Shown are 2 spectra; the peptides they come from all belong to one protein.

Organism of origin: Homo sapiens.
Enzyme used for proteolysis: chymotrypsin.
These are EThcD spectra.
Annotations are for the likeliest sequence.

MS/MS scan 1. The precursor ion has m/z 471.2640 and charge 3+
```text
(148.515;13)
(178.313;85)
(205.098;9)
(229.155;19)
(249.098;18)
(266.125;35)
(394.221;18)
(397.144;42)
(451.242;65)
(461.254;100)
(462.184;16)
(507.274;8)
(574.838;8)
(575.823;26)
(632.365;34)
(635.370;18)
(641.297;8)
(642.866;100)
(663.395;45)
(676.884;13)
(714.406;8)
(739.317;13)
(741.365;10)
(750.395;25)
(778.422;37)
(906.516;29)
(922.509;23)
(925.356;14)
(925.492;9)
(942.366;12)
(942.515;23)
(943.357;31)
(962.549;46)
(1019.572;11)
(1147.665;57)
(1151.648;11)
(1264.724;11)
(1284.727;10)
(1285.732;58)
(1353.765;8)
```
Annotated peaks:
- z4, 507.274
- z5, 635.370
- z6, 750.395
- z8, 962.549
- z9, 1019.572
- z10, 1147.665
- z11, 1284.727
- z11²⁺, 642.866
- b2, 249.098
- c2, 266.125
- c3, 394.221
- c4, 451.242
- c6, 663.395
- c7, 778.422
- c8, 906.516
- c10²⁺, 575.823
- c11²⁺, 632.365
- z11+H, 1285.732
Sequence: [Gln->pyro-Glu]-QHKGLVDKFPLF [99%]

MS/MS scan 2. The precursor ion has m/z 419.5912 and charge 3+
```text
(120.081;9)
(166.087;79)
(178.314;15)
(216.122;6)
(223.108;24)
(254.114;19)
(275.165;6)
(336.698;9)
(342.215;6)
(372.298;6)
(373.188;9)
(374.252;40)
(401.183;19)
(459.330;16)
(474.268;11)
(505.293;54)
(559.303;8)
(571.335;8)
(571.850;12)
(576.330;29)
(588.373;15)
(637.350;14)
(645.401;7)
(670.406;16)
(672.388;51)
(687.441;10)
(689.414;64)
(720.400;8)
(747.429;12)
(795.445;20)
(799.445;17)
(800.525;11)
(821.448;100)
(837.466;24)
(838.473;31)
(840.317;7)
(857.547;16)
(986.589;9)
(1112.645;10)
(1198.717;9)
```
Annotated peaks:
- y4, 474.268
- z7, 799.445
- z10, 1112.645
- c3, 372.298
- c4, 459.330
- c5, 588.373
- c6, 687.441
- c7, 800.525
- c8, 857.547
- c9, 986.589
- c10²⁺, 571.850
Sequence: KLISEVIGERL [99%]

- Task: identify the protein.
  Glycerol-3-phosphate dehydrogenase [NAD(+)], cytoplasmic (GPD1, P21695).

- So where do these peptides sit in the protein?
  KLISEVIGERL (130-140), QHKGLVDKFPLF (311-322).

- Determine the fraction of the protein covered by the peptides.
  7% coverage, from 23 of 349 residues.